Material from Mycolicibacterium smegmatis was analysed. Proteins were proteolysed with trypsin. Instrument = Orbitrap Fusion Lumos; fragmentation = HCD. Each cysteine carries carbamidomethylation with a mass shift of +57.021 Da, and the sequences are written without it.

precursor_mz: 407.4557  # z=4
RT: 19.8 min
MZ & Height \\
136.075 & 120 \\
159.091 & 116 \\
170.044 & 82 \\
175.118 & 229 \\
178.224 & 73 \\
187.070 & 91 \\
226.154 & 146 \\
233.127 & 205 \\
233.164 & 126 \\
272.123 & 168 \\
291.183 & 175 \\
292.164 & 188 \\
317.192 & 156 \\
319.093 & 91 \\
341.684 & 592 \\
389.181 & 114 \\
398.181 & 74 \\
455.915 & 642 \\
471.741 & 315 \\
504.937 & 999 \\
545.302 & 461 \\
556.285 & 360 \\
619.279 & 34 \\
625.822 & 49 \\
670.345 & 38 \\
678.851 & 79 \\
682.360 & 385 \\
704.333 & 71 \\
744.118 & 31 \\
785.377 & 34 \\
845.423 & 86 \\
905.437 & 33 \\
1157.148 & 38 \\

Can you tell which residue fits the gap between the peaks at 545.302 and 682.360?
It works out to 137.058, which fits histidine (H) (residue mass 137.059).

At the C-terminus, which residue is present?
R, arginine.

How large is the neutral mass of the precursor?
1625.794 Da, obtained as 4 × (m/z − 1.00728).

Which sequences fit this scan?
KPSWGEPYHEVAAR, probability 0.99

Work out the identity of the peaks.
| m/z | ion |
|---|---|
| 175.118 | y1 |
| 317.192 | y3 |
| 545.302 | y5 |
| 682.360 | y6 |
| 341.684 | y6^2 |
| 845.423 | y7 |
| 471.741 | y8^2 |
| 226.154 | b2 |
| 556.285 | b5 |
| 187.070 | internal GE |
| 398.181 | internal PYH |
| 136.075 | immonium Y |
| 159.091 | immonium W |